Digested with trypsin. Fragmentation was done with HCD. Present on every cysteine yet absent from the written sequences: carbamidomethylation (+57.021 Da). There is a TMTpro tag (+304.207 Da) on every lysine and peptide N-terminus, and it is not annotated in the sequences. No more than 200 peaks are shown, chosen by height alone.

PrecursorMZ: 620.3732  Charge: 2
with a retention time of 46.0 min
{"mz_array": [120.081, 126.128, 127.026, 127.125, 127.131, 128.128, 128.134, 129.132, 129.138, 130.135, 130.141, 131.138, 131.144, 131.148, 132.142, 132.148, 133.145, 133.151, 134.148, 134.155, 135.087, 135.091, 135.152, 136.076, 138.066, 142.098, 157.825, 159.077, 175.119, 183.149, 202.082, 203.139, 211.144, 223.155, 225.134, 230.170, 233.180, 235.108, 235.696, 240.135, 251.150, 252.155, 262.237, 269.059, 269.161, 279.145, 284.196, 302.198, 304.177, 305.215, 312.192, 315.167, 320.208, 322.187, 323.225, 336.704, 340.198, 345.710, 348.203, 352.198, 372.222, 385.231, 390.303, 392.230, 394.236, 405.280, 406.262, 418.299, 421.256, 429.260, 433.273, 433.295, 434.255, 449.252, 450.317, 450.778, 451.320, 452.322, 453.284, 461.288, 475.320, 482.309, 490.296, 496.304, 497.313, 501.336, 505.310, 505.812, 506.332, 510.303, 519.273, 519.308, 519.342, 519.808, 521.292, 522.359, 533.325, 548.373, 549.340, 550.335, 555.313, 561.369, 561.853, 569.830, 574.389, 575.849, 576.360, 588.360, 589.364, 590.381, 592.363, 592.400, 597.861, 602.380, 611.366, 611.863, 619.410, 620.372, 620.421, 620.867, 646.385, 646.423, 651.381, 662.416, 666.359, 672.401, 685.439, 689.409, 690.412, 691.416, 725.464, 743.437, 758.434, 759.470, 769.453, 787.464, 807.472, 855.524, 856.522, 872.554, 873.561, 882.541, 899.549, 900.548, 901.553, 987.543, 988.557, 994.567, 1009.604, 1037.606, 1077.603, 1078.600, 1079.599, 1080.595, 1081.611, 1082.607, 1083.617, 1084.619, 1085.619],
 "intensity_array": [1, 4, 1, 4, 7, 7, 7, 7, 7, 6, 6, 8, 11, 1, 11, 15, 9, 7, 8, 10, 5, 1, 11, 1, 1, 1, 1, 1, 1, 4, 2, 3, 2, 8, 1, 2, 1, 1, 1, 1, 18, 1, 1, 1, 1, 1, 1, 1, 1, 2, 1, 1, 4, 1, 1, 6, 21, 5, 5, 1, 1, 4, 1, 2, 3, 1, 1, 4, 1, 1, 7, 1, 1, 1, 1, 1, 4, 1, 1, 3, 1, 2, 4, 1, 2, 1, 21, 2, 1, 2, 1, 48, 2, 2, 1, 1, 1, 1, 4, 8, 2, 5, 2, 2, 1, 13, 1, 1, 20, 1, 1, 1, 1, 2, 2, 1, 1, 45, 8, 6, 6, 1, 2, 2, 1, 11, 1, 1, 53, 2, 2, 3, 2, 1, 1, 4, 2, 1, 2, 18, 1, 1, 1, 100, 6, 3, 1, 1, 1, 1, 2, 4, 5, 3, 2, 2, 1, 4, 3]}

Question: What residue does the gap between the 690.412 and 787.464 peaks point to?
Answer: The interval measures 97.052 and matches proline (P), residue mass 97.053.

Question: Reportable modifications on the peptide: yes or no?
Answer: Nope.

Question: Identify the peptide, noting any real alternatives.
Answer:
#1 QGVTPLHLA [confident, 99%]

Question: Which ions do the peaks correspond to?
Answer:
900.548  b6
690.412  b4
519.308  b7 2+
620.372  prec 2+
340.198  y3
589.364  b3
251.150  internal LH
872.554  a6
132.148  tag reporter
575.849  b8 2+
135.152  tag reporter
672.401  b4-H2O
132.142  tag reporter
131.144  tag reporter
134.155  tag reporter
133.145  tag reporter
550.335  y5
223.155  internal LH-CO
131.138  tag reporter
134.148  tag reporter
433.273  b1
128.134  tag reporter
133.151  tag reporter
129.138  tag reporter
127.131  tag reporter
128.128  tag reporter
129.132  tag reporter
130.135  tag reporter
901.553  b6 M+1
130.141  tag reporter
348.203  internal PLH
561.369  a3
127.125  tag reporter
490.296  b2
183.149  internal PL-CO
126.128  tag reporter
787.464  b5
203.139  y2
461.288  internal PLHL
510.303  b7-H2O 2+
611.366  prec-H2O 2+
519.808  b7 2+ M+1
662.416  a4
305.215  tag ion
691.416  b4 M+1
211.144  internal PL
651.381  y6
807.472  y8
1037.606  b7
769.453  b5-H2O
759.470  a5
449.252  internal TPLH
405.280  a1
611.863  prec-H2O 2+ M+1
322.187  y3-H2O
131.148  tag reporter
873.561  a6 M+1
252.155  internal LH M+1
453.284  y4
312.192  internal TPL
882.541  b6-H2O

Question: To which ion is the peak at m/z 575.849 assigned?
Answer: m/z 575.849 represents b8 2+, namely the first 8 residues (QGVTPLHL), charge 2+.

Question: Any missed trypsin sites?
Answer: No missed sites.